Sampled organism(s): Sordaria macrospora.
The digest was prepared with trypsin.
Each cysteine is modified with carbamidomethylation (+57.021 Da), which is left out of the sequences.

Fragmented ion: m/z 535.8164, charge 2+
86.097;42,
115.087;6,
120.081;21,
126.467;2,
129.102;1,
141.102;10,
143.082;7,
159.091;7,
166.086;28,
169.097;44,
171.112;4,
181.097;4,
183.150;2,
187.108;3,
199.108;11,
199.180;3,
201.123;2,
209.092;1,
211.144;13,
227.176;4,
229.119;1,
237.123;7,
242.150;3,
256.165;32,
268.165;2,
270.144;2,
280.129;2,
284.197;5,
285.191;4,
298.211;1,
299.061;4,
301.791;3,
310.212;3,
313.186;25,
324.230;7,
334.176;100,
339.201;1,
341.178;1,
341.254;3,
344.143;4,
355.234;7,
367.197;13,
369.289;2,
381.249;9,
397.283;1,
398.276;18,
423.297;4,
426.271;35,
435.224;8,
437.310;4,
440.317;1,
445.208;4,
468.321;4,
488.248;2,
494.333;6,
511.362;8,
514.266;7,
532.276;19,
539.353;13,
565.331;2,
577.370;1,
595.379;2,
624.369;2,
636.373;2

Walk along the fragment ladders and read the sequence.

Given a precursor m/z of 535.8164 and a charge of 2+, the neutral mass equals 1069.618 Da.

y-ion ladder, read starting at the C-terminus, from H2O plus a proton (19.018):
y1 166.086: +147.068 = F
y2 237.123: +71.037 = A
y3 334.176: +97.053 = P
y4 435.224: +101.048 = T
y5 532.276: +97.052 = P
End of the y ladder to MH+: 538.35 = a gap (residues unknown)

From a start of one proton (1.007), the b ions read from the N-terminal end:
b2 143.082: +142.075 = a mass that would fit A + A
b3 256.165: +113.083 = L/I
b5 426.271: +170.106 = possibly A + V, or G + L/I
b6 539.353: +113.082 = L/I

These singly charged ions give only part of the sequence: [142.075 Da]L[170.106 Da]LPTPAF. L is written for L/I.

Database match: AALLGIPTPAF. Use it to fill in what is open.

AA weighs 142.074, for the gap of 142.075.
LG weighs 170.106, for the gap of 170.106.
Total: 1069.617 Da calculated, 1069.618 Da from the precursor.

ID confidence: 98%
Peak identities: 166.09 y1 +F, 237.12 y2 +A, 334.18 y3 +P, 435.22 y4 +T, 532.28 y5 +P, 143.08 b2 +AA, 256.17 b3 +L, 426.27 b5 +LG, 539.35 b6 +I, 514.27 y5-18, 115.09 a2, 398.28 a5, 511.36 a6, 141.10 int PA-28, 169.10 int PA, 171.11 int LG, 181.10 int PT-18, 183.15 int IP-28, 199.11 int PT, 199.18 int LL-28, 211.14 int IP, 227.18 int LL, 268.17 int GIP, 270.14 int TPA, 284.20 int LLG, 298.21 int ALL, 355.23 int ALLG, 367.20 int PTPA, 381.25 int LGIP, 397.28 int LLGI, 86.10 L/I immonium, 120.08 F immonium